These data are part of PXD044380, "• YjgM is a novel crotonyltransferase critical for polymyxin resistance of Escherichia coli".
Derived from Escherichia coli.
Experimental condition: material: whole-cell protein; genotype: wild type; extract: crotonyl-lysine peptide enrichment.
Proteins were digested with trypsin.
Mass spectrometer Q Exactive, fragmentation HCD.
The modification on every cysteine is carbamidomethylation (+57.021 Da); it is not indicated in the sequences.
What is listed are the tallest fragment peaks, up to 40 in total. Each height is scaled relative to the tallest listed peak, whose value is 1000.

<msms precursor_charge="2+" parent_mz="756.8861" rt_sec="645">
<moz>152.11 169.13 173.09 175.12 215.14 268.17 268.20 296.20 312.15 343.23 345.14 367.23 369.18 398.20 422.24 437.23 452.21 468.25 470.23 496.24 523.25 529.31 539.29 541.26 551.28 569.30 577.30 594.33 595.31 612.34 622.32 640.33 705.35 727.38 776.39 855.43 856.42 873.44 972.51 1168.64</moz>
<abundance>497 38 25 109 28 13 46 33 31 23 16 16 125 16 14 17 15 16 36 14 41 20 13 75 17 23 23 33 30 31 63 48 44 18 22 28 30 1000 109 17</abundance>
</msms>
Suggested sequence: ATGDK[+68.0262]VPAGATSVDR (99%)
Formula: C63H105N19O24; Monoisotopic mass: 1511.7580 Da; Precursor error: -0.2 ppm; From protein: Zinc/cadmium/lead-transporting P-type ATPase (zntA, P37617); Taxon: Escherichia coli; Measured neutral mass: 1511.758 Da; Residues whose order the peaks leave open: A1-T2, G3-D4, G9-A10, T11-D14
Identified fragments:
- y9, 873.44
- int GDK[+68.0262], 369.18
- y1, 175.12
- y10, 972.51
- b5, 541.26
- b6-H2O, 622.32
- b6, 640.33
- int K[+68.0262]V-CO, 268.20
- y7, 705.35
- b5-H2O, 523.25
- int TGDK[+68.0262], 470.23
- int K[+68.0262]V, 296.20
- a6, 612.34
- int DK[+68.0262], 312.15
- y9-NH3, 856.42
- y9-H2O, 855.43
- b2, 173.09
- y5, 577.30
- y8, 776.39
- y11, 1168.64
- y9(2+), 437.23
- b4, 345.14
- int GDK[+68.0262]V, 468.25
- int PAGAT, 398.20
- int VPA, 268.17